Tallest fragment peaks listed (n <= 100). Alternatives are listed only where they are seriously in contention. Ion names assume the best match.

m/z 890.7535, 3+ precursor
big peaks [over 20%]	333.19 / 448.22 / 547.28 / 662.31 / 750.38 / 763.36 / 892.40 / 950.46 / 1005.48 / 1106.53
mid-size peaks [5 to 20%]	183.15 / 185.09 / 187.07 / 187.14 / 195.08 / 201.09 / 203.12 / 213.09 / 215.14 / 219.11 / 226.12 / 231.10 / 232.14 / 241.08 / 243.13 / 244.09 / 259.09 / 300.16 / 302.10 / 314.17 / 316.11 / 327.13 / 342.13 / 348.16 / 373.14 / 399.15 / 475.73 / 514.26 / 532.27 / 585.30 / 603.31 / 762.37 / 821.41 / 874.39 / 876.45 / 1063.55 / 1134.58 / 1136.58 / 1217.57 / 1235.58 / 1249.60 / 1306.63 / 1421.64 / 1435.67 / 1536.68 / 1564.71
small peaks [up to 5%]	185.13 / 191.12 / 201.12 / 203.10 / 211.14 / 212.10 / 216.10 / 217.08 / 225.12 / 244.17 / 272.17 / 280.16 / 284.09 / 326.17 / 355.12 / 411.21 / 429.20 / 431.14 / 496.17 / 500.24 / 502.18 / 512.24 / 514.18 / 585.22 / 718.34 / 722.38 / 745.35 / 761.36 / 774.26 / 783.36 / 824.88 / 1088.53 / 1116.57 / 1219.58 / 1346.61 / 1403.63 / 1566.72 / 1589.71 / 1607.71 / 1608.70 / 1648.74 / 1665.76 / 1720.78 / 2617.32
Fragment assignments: 232.14 [y2 +GR], 333.19 [y3 +T], 448.22 [y4 +D], 547.28 [y5 +V], 662.31 [y6 +D], 763.36 [y7 +T], 892.40 [y8 +E], 1005.48 [y9 +I], 1106.53 [y10 +T], 1235.58 [y11 +E], 1421.64 [y13 +GE], 1536.68 [y14 +D], 1607.71 [y15 +A], 1720.78 [y16 +L], 532.27 [b5], 603.31 [b6 +A], 750.38 [b7 +F], 821.41 [b8 +A], 411.21 [b8²⁺], 950.46 [b9 +E], 475.73 [b9²⁺], 1063.55 [b10 +L], 1134.58 [b11 +A], 1249.60 [b12 +D], 1306.63 [b13 +G], 1435.67 [b14 +E], 718.34 [b14²⁺], 1564.71 [b15 +E], 1665.76 [b16 +T], 216.10 [y4-NH3²⁺], 745.35 [y7-H2O], 874.39 [y8-H2O], 1088.53 [y10-H2O], 1217.57 [y11-H2O], 1346.61 [y12-H2O], 1403.63 [y13-H2O], 300.16 [b3-NH3], 514.26 [b5-H2O], 585.30 [b6-H2O], 1116.57 [b11-H2O], 1648.74 [b16-NH3], 722.38 [a7], 185.13 [internal LA], 187.07 [internal AD], 187.14 [internal TI-CO], 191.12 [internal AF-CO], 201.09 [internal AE], 203.10 [internal ET-CO], 213.09 [internal ET-H2O], 215.14 [internal TI], 217.08 [internal TD], 219.11 [internal AF], 225.12 [internal EL-H2O], 231.10 [internal ET], 241.08 [internal EE-H2O], 243.13 [internal EL], 244.09 [internal ADG], 259.09 [internal EE], 284.09 [internal DGE-H2O], 302.10 [internal DGE], 314.17 [internal AEL], 316.11 [internal GEE], 348.16 [internal FAE], 373.14 [internal ADGE], 429.20 [internal ELAD], 431.14 [internal DGEE]
ID: KSTNTAFAELADGEETIETDVDTGR
How sure: high, 99%
Other possibilities: nothing close
Molecular formula: C110H176N30O47
Precursor error: +3.1 ppm
Share of listed intensity explained: 87%
From protein: Uncharacterized protein (RIL182_01434, C7GGY8)
Protein positions: 114-138
Neutral mass: 2669.239 Da
Stretches of unproven order: K1-T5, G24-R25

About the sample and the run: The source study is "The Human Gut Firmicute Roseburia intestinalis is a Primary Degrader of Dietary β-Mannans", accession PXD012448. Biological source: Roseburia intestinalis L1-82. Digested with trypsin. These are HCD spectra acquired on Q Exactive.